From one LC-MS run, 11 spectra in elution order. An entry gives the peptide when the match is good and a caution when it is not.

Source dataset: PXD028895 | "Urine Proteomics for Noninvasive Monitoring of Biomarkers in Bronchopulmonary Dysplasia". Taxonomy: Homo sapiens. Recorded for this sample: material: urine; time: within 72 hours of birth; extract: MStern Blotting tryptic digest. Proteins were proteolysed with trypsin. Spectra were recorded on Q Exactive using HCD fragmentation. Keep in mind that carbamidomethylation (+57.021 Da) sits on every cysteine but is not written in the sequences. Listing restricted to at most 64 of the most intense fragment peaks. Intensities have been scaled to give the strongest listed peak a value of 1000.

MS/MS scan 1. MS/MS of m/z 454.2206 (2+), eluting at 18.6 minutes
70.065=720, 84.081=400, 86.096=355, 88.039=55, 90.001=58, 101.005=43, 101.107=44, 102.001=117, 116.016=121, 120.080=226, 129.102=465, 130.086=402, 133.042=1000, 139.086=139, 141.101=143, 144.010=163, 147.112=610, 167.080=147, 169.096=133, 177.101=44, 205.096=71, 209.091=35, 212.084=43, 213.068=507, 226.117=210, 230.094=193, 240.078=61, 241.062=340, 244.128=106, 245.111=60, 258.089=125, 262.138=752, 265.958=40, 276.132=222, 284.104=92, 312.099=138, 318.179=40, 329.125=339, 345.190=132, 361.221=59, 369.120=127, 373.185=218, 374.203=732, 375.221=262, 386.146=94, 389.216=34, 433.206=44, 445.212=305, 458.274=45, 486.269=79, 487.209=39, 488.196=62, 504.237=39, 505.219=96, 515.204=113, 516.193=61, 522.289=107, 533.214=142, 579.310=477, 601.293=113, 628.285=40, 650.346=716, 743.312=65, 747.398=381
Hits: {"CPAGFIDK": 0.99}
Labelled peaks: 147.11 [y1] | 262.14 [y2] | 375.22 [y3] | 522.29 [y4] | 579.31 [y5] | 650.35 [y6] | 747.40 [y7] | 374.20 [y7++] | 258.09 [b2] | 329.13 [b3] | 386.15 [b4] | 533.21 [b5] | 129.10 [y1-H2O] | 130.09 [y1-NH3] | 244.13 [y2-H2O] | 245.11 [y2-NH3] | 240.08 [b2-H2O] | 515.20 [b5-H2O] | 628.29 [b6-H2O] | 743.31 [b7-H2O] | 133.04 [a1] | 230.09 [a2] | 505.22 [a5] | 445.21 [parent-H2O++] | 141.10 [internal PA-CO] | 169.10 [internal PA] | 177.10 [internal GF-CO] | 205.10 [internal GF] | 226.12 [internal PAG] | 276.13 [internal AGF] | 318.18 [internal GFI] | 373.19 [internal PAGF] | 389.22 [internal AGFI] | 433.21 [internal GFID] | 486.27 [internal PAGFI] | 601.29 [internal PAGFID] | 70.07 [imm P] | 84.08 [imm K-NH3] | 86.10 [imm L/I] | 88.04 [imm D] | 101.11 [imm K] | 120.08 [imm F]

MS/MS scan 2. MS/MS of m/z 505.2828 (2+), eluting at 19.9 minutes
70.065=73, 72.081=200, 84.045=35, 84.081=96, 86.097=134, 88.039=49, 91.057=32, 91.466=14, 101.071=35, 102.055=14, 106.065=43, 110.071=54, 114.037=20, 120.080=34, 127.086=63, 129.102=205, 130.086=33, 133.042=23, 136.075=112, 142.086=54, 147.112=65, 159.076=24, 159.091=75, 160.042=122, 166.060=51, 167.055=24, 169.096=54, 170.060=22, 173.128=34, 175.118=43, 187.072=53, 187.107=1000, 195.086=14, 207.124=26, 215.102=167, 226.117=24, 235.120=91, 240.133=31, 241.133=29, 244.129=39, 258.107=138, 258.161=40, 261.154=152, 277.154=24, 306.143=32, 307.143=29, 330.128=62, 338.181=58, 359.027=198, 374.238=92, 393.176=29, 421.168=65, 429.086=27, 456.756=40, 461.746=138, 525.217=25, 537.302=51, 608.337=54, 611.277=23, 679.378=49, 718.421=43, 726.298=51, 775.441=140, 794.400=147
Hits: unassigned

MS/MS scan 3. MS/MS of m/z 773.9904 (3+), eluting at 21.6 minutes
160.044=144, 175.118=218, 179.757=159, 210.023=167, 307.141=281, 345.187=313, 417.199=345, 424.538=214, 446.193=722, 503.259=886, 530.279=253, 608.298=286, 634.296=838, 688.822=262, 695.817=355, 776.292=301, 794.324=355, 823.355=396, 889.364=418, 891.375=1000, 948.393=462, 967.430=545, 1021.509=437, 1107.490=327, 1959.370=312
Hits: unidentified

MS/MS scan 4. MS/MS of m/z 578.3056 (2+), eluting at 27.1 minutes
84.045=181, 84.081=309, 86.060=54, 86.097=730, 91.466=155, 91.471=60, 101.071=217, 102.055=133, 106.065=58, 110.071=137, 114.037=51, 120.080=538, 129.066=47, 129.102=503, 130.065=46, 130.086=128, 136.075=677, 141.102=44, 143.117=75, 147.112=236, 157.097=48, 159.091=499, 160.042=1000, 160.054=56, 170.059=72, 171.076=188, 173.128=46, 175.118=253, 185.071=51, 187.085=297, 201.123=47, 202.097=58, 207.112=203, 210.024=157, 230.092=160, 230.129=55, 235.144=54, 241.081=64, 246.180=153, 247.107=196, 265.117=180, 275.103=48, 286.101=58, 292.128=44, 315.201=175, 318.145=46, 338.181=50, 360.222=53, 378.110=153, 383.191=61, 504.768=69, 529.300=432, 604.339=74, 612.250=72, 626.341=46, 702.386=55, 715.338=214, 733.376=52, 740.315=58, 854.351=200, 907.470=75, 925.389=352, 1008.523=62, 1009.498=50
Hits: no peptide assigned

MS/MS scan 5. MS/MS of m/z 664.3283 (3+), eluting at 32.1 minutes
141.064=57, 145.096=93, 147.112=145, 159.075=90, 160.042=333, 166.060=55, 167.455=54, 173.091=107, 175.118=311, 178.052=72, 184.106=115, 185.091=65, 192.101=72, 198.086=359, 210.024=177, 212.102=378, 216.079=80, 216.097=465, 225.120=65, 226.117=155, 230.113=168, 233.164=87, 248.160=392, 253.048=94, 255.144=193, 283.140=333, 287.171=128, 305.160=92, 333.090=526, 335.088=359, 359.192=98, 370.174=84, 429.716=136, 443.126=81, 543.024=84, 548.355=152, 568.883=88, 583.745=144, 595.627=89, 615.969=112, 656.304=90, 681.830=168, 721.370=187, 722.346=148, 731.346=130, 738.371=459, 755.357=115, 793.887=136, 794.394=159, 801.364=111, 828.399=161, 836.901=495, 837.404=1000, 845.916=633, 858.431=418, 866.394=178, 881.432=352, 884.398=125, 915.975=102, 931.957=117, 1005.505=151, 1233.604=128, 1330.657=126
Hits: {"GATASQLEEVFHSEKETK": 0.99}
Labelled peaks: 147.11 [y1] | 248.16 [y2] | 721.37 [y6] | 858.43 [y7] | 429.72 [y7++] | 1005.51 [y8] | 1233.60 [y10] | 681.83 [y11++] | 738.37 [y12++] | 845.92 [y14++] | 881.43 [y15++] | 931.96 [y16++] | 230.11 [b3] | 359.19 [y3-H2O] | 793.89 [y13-NH3++] | 836.90 [y14-H2O++] | 837.40 [y14-NH3++] | 212.10 [b3-H2O] | 283.14 [b4-H2O] | 370.17 [b5-H2O] | 141.06 [internal AS-H2O] | 145.10 [internal AT-CO] | 159.08 [internal AS] | 173.09 [internal AT] | 198.09 [internal SQ-H2O] | 216.10 [internal SQ] | 794.39 [y13-NH3++ isotope]

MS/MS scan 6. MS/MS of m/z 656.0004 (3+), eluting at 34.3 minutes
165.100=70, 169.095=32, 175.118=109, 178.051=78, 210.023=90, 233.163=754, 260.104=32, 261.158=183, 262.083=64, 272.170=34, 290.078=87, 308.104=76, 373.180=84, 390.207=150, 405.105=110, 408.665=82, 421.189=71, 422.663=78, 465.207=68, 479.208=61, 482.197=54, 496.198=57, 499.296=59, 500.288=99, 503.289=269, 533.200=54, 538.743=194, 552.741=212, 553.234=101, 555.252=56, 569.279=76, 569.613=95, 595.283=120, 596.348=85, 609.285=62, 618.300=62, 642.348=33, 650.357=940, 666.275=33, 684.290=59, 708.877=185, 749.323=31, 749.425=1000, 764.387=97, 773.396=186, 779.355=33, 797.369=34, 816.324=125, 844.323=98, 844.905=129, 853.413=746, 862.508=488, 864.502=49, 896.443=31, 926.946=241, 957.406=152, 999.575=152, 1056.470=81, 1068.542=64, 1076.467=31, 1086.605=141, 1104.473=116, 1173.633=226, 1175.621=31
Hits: {"LFCEDKSSHLVFINTR": 0.99}
Labelled peaks: 175.12 [y1] | 390.21 [y3] | 503.29 [y4] | 650.36 [y5] | 749.43 [y6] | 862.51 [y7] | 999.58 [y8] | 500.29 [y8++] | 1086.61 [y9] | 1173.63 [y10] | 708.88 [y12++] | 773.40 [y13++] | 853.41 [y14++] | 569.28 [y14+++] | 926.95 [y15++] | 618.30 [y15+++] | 261.16 [b2] | 421.19 [b3] | 1104.47 [b9] | 552.74 [b9++] | 609.29 [b10++] | 896.44 [b15++] | 373.18 [y3-NH3] | 764.39 [y13-H2O++] | 844.91 [y14-NH3++] | 233.16 [a2] | 262.08 [internal CE-CO] | 290.08 [internal CE] | 308.10 [internal FC] | 405.11 [internal CED] | 533.20 [internal CEDK] | 569.61 [y14+++ isotope]

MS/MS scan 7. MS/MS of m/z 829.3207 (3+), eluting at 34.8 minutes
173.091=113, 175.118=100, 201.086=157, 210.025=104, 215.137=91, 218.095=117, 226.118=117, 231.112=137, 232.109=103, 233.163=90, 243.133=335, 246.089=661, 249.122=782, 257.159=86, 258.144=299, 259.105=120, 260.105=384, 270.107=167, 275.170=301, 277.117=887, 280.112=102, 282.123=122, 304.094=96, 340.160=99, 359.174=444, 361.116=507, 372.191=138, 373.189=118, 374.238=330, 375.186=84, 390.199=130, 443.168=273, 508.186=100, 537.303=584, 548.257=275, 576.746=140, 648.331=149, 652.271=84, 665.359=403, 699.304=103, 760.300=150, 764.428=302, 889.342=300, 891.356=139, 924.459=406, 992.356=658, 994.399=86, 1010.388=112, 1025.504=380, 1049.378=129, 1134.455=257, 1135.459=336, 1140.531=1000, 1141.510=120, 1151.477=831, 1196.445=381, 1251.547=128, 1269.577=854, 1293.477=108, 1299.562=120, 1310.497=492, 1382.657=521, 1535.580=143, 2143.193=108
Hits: none found

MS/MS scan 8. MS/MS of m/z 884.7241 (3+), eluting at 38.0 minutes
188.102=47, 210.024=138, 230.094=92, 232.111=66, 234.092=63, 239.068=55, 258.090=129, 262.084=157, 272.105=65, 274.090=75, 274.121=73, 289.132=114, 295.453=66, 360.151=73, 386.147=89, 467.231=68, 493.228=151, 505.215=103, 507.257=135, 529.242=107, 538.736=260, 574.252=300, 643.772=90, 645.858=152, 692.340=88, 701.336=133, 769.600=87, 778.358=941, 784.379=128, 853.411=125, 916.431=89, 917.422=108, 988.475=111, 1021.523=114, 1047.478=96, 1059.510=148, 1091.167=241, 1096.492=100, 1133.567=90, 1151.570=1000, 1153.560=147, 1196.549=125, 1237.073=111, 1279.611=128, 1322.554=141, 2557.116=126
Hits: no peptide assigned

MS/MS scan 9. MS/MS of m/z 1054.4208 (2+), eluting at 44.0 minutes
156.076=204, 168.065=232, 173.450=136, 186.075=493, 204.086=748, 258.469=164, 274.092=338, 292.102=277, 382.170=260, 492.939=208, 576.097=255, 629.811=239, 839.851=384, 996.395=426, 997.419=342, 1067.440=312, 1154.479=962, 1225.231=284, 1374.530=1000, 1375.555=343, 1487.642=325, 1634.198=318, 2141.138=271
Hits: no confident match

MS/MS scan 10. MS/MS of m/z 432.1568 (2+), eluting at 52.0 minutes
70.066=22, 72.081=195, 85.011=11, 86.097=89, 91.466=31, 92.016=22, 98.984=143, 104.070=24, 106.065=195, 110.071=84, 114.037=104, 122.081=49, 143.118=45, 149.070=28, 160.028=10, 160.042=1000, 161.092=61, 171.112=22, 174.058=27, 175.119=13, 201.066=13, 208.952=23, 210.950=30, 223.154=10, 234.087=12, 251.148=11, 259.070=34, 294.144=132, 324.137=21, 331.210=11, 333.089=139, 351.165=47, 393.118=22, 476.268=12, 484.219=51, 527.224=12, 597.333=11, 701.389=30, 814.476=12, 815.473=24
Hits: unassigned

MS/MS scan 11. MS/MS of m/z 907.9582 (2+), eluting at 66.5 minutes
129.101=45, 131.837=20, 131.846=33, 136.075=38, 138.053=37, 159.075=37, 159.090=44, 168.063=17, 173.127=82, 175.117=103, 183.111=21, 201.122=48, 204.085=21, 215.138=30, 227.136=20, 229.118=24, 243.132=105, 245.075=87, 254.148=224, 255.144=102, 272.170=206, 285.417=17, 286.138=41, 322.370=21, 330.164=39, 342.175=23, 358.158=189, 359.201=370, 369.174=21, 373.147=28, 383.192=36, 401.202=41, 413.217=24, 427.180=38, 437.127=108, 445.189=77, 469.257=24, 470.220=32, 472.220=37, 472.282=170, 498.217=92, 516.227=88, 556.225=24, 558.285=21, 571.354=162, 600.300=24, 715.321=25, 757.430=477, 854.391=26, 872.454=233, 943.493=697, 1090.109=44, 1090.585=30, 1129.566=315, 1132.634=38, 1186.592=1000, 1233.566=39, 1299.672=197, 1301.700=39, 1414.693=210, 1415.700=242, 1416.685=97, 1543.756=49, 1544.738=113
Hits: {"ASLEDLGWADWVLSPR": 0.99}
Labelled peaks: 175.12 [y1] | 272.17 [y2] | 359.20 [y3] | 472.28 [y4] | 571.35 [y5] | 757.43 [y6] | 872.45 [y7] | 943.49 [y8] | 1129.57 [y9] | 1186.59 [y10] | 1299.67 [y11] | 1414.69 [y12] | 159.08 [b2] | 401.20 [b4] | 516.23 [b5] | 255.14 [y2-NH3] | 342.18 [y3-NH3] | 254.15 [b3-H2O] | 383.19 [b4-H2O] | 498.22 [b5-H2O] | 854.39 [b8-H2O] | 173.13 [internal SL-CO] | 183.11 [internal SL-H2O] | 201.12 [internal SL] | 215.14 [internal LE-CO] | 229.12 [internal DL] | 243.13 [internal LE] | 245.08 [internal ED] | 286.14 [internal DLG] | 330.16 [internal SLE] | 358.16 [internal LED] | 373.15 [internal WAD] | 445.19 [internal SLED] | 159.09 [imm W] | 1415.70 [y12 isotope]